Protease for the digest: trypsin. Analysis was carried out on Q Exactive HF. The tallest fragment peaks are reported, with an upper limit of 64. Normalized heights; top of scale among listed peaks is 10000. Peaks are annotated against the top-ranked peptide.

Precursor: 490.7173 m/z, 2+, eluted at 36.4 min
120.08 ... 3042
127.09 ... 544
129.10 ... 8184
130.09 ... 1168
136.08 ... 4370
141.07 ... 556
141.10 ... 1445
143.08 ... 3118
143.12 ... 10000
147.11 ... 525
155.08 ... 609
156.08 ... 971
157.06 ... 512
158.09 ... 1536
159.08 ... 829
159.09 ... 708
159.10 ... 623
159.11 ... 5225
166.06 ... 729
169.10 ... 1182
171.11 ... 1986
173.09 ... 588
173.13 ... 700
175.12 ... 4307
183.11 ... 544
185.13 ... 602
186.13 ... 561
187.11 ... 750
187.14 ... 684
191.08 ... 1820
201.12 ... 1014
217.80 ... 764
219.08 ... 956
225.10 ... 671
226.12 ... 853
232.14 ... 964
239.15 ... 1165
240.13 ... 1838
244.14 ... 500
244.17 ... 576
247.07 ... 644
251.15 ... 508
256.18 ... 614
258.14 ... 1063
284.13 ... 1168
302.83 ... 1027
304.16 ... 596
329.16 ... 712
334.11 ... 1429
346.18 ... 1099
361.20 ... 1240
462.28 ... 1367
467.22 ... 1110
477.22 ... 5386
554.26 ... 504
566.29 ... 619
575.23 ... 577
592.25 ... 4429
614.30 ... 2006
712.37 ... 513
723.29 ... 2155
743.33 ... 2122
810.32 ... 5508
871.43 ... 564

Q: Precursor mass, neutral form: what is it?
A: Taking the proton mass 1.00728 off the m/z and then multiplying by 2 gives 979.420 Da.

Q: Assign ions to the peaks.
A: [(175.12, "y1 +R"), (232.14, "y2 +G"), (346.18, "y3 +N"), (477.22, "y4 +M"), (592.25, "y5 +D"), (723.29, "y6 +M"), (810.32, "y7 +S"), (171.11, "b2 +GI"), (258.14, "b3 +S"), (158.09, "y1-NH3"), (329.16, "y3-NH3"), (575.23, "y5-NH3"), (240.13, "b3-H2O"), (143.12, "a2"), (334.11, "int(SMD)")]

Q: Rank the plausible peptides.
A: GISMDMNGR
Estimated probability: 99%

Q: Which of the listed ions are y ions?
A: y1, y2, y3, y4, y5, y6 and y7.

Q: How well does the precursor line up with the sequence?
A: The calculated m/z is 490.7180, so the error is -1.5 ppm.